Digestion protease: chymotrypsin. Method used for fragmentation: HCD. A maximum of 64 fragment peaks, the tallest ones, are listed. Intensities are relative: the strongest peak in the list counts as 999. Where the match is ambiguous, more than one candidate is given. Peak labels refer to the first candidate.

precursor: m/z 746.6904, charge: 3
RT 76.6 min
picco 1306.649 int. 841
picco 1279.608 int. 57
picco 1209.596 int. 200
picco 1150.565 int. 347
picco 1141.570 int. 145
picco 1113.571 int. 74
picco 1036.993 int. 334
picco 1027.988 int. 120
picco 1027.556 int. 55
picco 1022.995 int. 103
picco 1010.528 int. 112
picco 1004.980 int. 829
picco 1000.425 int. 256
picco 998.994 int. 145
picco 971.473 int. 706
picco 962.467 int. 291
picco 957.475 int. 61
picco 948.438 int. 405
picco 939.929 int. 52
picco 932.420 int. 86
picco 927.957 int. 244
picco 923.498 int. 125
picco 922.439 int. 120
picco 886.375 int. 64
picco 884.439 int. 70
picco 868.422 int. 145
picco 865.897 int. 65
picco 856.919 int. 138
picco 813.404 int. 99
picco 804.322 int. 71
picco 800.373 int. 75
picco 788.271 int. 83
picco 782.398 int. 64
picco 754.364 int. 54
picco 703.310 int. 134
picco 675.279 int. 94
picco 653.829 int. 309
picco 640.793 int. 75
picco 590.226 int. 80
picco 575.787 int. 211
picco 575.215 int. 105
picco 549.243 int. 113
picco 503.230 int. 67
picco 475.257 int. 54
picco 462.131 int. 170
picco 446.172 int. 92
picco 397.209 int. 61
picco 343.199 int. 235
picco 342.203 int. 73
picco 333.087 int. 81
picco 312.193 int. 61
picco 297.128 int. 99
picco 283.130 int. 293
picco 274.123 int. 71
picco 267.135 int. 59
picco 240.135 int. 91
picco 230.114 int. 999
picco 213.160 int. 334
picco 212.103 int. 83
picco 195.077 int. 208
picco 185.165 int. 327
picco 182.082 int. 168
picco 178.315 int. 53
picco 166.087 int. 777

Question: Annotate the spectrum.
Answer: 166.087 y(1), 212.103 b(2)-H2O, 230.114 b(2), 274.123 int. LC[Carbamidomethyl], 297.128 y(2), 333.087 int. C[Carbamidomethyl]GD, 343.199 b(3), 446.172 int. LC[Carbamidomethyl]GD, 462.131 int. C[Carbamidomethyl]GDE, 503.230 b(4), 653.829 y(12)^2, 675.279 b(6), 782.398 y(14)^2, 804.322 b(7), 868.422 y(16)^2, 886.375 y(8), 927.957 b(17)^2, 932.420 b(8), 939.929 y(17)-NH3^2, 948.438 y(17)^2, 962.467 b(18)-H2O^2, 971.473 b(18)^2, 1004.980 y(18)^2, 1027.988 b(19)-H2O^2, 1036.993 b(19)^2, 1209.596 y(11), 1306.649 y(12)

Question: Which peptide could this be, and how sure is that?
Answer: TQLC[Carbamidomethyl]GDEKPPLIRSSGDSMF
Reliability: almost certain
Also possible: -

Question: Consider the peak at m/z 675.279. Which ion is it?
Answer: Assignment for m/z 675.279: b(6), i.e. the first 6 residues (TQLCGD), charge 1+.

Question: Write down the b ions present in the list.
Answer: b2, b3, b4, b6, b7, b8, b17, b18 and b19.

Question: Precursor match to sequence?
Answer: m/z calculated: 746.6892. Resulting error: +1.7 ppm.

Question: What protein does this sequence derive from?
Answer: Cubilin (CUBN, O60494), residues 1237 to 1256.